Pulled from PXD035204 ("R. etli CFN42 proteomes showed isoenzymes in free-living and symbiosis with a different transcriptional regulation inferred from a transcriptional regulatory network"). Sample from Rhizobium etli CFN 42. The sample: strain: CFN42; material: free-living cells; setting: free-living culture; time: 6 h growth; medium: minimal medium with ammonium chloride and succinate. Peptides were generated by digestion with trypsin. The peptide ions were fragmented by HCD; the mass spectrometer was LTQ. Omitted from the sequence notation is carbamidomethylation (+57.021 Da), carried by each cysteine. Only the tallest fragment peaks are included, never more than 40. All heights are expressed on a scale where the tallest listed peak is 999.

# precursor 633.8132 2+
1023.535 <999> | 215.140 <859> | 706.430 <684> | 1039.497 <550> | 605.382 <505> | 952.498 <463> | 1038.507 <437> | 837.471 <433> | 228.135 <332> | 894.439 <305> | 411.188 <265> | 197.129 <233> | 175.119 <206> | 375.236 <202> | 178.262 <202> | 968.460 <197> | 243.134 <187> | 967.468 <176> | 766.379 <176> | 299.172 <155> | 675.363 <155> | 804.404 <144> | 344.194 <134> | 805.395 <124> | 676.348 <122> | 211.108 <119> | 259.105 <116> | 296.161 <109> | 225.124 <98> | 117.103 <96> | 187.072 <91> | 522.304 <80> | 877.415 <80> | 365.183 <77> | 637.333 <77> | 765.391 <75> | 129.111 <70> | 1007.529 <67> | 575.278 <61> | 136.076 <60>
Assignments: y(9) (1038.507); b(2) (228.135); y(1) (175.119); y(8) (967.468); b(3) (299.172); y(6) (675.363); y(7) (804.404); b(2)-NH3 (211.108); y(10)-NH3++ (575.278); immonium Y (136.076)
Proposed sequence: VQAYEGVCIAR isolated at M+1 (0.60)
Neutral mass: 1265.612 Da (M+1 peak)